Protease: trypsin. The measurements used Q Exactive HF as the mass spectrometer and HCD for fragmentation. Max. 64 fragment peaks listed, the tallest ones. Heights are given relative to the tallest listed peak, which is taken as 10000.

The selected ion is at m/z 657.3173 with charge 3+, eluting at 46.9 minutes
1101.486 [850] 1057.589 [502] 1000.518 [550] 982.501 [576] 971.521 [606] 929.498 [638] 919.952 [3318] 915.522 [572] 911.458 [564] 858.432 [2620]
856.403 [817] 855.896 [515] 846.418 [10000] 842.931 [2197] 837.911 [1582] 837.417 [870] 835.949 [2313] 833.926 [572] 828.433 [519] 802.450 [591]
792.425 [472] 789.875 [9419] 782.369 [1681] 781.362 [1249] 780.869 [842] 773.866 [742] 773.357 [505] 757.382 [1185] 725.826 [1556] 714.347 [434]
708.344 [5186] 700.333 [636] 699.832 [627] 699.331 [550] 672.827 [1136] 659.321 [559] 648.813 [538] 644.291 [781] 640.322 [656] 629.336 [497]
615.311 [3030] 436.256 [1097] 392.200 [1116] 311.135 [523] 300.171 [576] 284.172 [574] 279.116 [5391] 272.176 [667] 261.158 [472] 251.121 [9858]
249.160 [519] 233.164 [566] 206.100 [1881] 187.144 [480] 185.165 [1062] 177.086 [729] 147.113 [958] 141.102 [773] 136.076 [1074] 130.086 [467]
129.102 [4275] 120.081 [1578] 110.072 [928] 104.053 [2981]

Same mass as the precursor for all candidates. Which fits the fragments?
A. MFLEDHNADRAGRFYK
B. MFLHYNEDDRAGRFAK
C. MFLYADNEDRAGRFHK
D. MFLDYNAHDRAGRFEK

The answer is C. Looking at matched b and y ions, we get 6 for A, 7 for B, 11 for C and 6 for D.

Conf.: 99%
Matched peaks:
imm M	104.053
imm H	110.072
imm F	120.081
y1-H2O+	129.102
y1-NH3+	130.086
imm Y	136.076
y1+	147.113
int(FL-CO)	233.164
a2+	251.121
int(FL)	261.158
b2+	279.116
y2+	284.172
b3+	392.200
y7++	436.256
y10++	615.311
y11++	672.827
y12-H2O++	699.331
y12-NH3++	699.832
y12-NH3++ iso1	700.333
y12++	708.344
y13-H2O++	780.869
y13-NH3++	781.362
y13++	789.875
y14-H2O++	837.417
y14-NH3++	837.911
y14++	846.418
y15++	919.952
Likely co-fragmented peptide: GTKPPSPYATITVGETSHK (3+), giving y7+ 757.382, y8+ 858.432, y9+ 971.521, b10+ 1000.518